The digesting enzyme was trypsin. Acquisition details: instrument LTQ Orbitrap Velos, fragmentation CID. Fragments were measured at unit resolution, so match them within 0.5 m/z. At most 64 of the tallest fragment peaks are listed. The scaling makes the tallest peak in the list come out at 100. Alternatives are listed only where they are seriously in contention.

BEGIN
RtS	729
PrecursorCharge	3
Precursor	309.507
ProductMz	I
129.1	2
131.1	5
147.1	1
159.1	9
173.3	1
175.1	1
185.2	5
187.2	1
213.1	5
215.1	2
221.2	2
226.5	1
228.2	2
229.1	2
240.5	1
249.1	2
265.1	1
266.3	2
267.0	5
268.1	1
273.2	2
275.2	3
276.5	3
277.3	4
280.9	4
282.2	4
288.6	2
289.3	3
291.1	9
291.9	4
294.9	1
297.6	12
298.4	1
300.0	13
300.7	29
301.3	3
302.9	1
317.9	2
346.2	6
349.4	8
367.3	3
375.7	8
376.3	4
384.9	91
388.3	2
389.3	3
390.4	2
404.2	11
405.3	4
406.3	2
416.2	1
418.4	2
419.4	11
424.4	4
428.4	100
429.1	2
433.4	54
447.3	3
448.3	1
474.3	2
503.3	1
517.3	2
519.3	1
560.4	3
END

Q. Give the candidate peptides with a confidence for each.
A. ASAHLTAGAK - secure

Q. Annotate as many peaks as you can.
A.
- 428.4: y9^2
- 384.9: y8^2
- 419.4: y9-18^2
- 291.1: b6^2
- 159.1: b2
- 375.7: y8-18^2
- 346.2: y4
- 131.1: a2
- 280.9: y6^2
- 275.2: y3
- 367.3: b4
- 447.3: y5
- 560.4: y6

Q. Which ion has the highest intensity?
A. The ion y9^2 accounts for m/z 428.4: the last 9 residues (SAHLTAGAK), charge 2+.

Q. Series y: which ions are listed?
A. y3, y4, y5, y6, y8 and y9.

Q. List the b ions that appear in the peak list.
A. b2, b4 and b6.